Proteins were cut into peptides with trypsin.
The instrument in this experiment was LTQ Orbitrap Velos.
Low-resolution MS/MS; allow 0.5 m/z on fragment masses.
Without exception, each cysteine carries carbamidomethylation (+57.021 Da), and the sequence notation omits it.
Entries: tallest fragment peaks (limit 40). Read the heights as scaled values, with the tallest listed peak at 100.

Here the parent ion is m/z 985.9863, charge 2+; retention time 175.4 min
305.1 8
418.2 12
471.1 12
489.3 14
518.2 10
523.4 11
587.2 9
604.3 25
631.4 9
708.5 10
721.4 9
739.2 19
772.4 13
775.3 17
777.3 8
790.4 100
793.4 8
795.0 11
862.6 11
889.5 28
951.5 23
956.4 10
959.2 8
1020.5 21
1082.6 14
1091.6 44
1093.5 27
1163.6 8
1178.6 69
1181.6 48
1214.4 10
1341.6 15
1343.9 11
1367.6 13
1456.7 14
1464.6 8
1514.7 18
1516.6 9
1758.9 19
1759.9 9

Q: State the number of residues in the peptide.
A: It contains 19 residues.

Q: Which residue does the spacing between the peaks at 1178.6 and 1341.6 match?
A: The gap is 163.0, which matches tyrosine (Y), residue mass 163.1.

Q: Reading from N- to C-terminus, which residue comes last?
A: Lysine (K).

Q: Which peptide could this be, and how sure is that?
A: LVTGSGDYSAMVWDALTGK
Probability correct: 99%

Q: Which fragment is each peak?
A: 790.4 -> y_7; 1178.6 -> y_11; 1181.6 -> b_12; 1091.6 -> y_10; 889.5 -> y_8; 604.3 -> y_6; 951.5 -> b_10; 1020.5 -> y_9; 1758.9 -> y_17; 775.3 -> b_8-18; 1341.6 -> y_12; 489.3 -> y_5; 1082.6 -> b_11; 1456.7 -> y_13; 1367.6 -> b_13; 772.4 -> y_7-18; 418.2 -> y_4; 1759.9 -> y_17 13C; 587.2 -> y_6-17; 1464.6 -> b_14-18; 1163.6 -> b_12-18; 793.4 -> b_8; 305.1 -> y_3; 777.3 -> b_15^2+

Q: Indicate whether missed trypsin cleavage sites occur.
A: No missed sites.

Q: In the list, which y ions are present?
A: y3, y4, y5, y6, y7, y8, y9, y10, y11, y12, y13 and y17.

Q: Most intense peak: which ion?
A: Ion y_7 is the peak at m/z 790.4: the last 7 residues (WDALTGK), charge 1+.